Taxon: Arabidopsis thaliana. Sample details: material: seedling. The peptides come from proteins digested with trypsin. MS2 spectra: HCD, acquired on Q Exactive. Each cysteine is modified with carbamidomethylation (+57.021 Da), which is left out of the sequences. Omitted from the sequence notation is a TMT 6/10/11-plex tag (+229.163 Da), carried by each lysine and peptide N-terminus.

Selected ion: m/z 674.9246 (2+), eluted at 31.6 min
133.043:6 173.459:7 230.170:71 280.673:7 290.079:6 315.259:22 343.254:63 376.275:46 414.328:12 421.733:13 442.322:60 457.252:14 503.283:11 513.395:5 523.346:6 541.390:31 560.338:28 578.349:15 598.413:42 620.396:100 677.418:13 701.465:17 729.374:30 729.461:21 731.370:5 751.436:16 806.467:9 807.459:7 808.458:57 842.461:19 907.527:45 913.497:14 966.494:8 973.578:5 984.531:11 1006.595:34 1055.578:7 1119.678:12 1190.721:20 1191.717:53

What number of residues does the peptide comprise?
It contains 8 residues.

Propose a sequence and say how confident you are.
  LVVGMPFK	0.99

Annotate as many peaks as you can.
376.275 (y1), 523.346 (y2), 620.396 (y3), 751.436 (y4), 808.458 (y5), 907.527 (y6), 1006.595 (y7), 343.254 (b1), 442.322 (b2), 541.390 (b3), 598.413 (b4), 973.578 (b7), 315.259 (a1), 414.328 (a2), 513.395 (a3), 230.170 (intact tag)

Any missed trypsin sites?
No missed cleavages.

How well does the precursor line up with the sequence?
The computed m/z is 674.9250; the error is therefore -0.6 ppm.

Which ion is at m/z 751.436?
The peak at m/z 751.436 is y4: the last 4 residues (MPFK), charge 1+.